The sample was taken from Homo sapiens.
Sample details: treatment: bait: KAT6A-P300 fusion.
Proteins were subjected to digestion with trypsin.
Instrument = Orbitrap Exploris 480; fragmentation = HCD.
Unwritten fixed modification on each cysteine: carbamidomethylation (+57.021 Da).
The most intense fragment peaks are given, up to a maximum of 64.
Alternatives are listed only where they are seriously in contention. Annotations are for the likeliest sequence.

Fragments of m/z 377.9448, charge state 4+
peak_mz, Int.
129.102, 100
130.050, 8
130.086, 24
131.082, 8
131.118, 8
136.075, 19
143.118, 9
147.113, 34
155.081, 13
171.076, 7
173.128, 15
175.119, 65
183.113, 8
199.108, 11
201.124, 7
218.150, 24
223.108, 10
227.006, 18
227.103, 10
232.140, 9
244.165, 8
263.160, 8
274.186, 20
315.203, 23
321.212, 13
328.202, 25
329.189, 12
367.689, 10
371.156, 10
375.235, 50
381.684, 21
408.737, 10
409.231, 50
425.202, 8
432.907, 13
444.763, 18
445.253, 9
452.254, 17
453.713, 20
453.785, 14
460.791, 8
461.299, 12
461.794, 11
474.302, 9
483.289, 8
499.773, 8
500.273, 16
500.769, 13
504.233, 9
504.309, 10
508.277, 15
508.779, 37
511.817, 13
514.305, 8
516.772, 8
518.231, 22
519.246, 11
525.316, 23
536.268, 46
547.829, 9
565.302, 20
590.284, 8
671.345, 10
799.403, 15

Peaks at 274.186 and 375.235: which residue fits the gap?
The distance between the peaks is 101.049, which fits the residue mass of threonine (T), 101.048.

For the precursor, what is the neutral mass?
It comes to 1507.750 Da, via (m/z − 1.00728) × 4.

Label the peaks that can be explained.
175.119 = y1, 274.186 = y2, 375.235 = y3, 474.302 = y4, 536.268 = b4, 381.684 = b6++, 425.202 = b7++, 453.713 = b8++, 518.231 = b9++, 519.246 = b4-NH3, 508.277 = a4, 371.156 = internal PESG

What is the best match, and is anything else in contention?
RQNHPESGEVTVR - confident

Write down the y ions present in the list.
y1, y2, y3 and y4.

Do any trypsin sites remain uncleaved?
Cleavage was missed after R1, for a total of 1.